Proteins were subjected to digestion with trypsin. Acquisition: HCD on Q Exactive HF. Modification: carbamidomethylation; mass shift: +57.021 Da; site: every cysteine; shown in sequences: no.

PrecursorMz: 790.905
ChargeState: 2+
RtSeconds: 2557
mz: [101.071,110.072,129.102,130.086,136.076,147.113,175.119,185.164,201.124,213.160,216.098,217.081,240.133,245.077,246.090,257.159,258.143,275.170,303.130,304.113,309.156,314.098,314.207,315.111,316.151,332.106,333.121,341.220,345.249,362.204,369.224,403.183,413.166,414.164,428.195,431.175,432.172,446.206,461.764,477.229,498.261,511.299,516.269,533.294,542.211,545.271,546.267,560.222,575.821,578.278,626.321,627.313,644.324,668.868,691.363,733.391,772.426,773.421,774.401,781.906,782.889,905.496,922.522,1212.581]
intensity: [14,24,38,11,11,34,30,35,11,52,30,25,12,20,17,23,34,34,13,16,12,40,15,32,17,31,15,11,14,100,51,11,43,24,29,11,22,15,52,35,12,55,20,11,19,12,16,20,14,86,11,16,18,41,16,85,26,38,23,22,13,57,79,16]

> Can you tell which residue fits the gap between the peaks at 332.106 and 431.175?
The match is valine (V): gap 99.069, residue mass 99.068.

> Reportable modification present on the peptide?
No, nothing to report.

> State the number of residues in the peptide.
15 residues long.

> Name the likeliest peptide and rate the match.
DESVEVPSVGGRPPR (secure)

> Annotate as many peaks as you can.
175.119 = y1, 369.224 = y3, 922.522 = y9, 461.764 = y9 2+, 511.299 = y10 2+, 575.821 = y11 2+, 668.868 = y13 2+, 733.391 = y14 2+, 245.077 = b2, 332.106 = b3, 431.175 = b4, 560.222 = b5, 1212.581 = b12, 905.496 = y9-NH3, 314.098 = b3-H2O, 413.166 = b4-H2O, 542.211 = b5-H2O, 217.081 = a2, 304.113 = a3, 403.183 = a4, 781.906 = parent-H2O 2+, 316.151 = internal-ESV

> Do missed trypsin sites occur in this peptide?
Missed cleavages: none.

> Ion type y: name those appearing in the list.
y1, y3, y9, y10, y11, y13 and y14.

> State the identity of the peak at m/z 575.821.
m/z: 575.821 | Ion: y11 2+ | Description: the last 11 residues (EVPSVGGRPPR), charge 2+

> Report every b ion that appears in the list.
b2, b3, b4, b5 and b12.